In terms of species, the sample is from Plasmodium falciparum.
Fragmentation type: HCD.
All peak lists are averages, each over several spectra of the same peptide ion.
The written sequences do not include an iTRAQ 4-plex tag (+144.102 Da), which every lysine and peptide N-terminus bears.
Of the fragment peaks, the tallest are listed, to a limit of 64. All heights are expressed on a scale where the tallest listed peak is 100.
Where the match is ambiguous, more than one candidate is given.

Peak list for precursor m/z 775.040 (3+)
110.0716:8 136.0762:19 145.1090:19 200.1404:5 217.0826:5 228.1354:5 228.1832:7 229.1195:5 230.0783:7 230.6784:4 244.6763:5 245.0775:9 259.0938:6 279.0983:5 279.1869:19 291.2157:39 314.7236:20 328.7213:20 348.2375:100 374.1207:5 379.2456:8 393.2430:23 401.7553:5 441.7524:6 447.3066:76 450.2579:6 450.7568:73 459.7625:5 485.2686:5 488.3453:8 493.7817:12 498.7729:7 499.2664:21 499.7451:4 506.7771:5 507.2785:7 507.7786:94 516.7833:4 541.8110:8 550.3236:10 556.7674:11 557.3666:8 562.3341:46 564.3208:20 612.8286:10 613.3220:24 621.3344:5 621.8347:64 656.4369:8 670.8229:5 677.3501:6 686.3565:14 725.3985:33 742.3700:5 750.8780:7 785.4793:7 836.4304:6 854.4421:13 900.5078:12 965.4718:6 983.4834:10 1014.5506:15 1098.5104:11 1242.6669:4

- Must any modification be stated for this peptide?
  Yes, this peptide has phosphorylation on S3.

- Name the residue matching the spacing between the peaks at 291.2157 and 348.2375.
  The spacing comes out at 57.0218. That corresponds to glycine (G), residue mass 57.0215.

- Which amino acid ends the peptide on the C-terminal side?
  Lysine [K].

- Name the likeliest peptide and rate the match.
  #1 AKS(ph)VEDNLDEEYDVGK (99%)

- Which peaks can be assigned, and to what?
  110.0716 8 unassigned
136.0762 19 Imm-Y
145.1090 19 tag ion
200.1404 5 int(NL-CO)
217.0826 5 int(ED-CO)
228.1354 5 int(NL)
228.1832 7 unassigned
229.1195 5 int(VE)
230.0783 7 int(DN)
230.6784 4 unassigned
244.6763 5 b2²⁺
245.0775 9 int(ED)
259.0938 6 int(EE)
279.0983 5 int(YD)
279.1869 19 b3-H3PO4²⁺
291.2157 39 y1
314.7236 20 unassigned
328.7213 20 b4-H3PO4²⁺
348.2375 100 y2
374.1207 5 int(DEE)
379.2456 8 unassigned
393.2430 23 b5-H3PO4²⁺
401.7553 5 unassigned
441.7524 6 unassigned
447.3066 76 y3
450.2579 6 unassigned
450.7568 73 b6-H3PO4²⁺
459.7625 5 unassigned
485.2686 5 unassigned
488.3453 8 b2
493.7817 12 unassigned
498.7729 7 unassigned
499.2664 21 unassigned
499.7451 4 b6²⁺
506.7771 5 unassigned
507.2785 7 unassigned
507.7786 94 b7-H3PO4²⁺
516.7833 4 unassigned
541.8110 8 unassigned
550.3236 10 unassigned
556.7674 11 b7²⁺
557.3666 8 b3-H3PO4
562.3341 46 y4
564.3208 20 b8-H3PO4²⁺
612.8286 10 unassigned
613.3220 24 unassigned
621.3344 5 unassigned
621.8347 64 b9-H3PO4²⁺
656.4369 8 b4-H3PO4
670.8229 5 b9²⁺
677.3501 6 unassigned
686.3565 14 b10-H3PO4²⁺
725.3985 33 y5
742.3700 5 unassigned
750.8780 7 b11-H3PO4²⁺
785.4793 7 b5-H3PO4
836.4304 6 y6-H2O
854.4421 13 y6
900.5078 12 b6-H3PO4
965.4718 6 y7-H2O
983.4834 10 y7
1014.5506 15 b7-H3PO4
1098.5104 11 y8
1242.6669 4 b9-H3PO4

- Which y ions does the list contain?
  y1, y2, y3, y4, y5, y6, y7 and y8.

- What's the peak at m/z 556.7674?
  The peak at m/z 556.7674 is b7²⁺: the first 7 residues (AKSVEDN), charge 2+.

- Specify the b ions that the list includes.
  b2, b6, b7 and b9.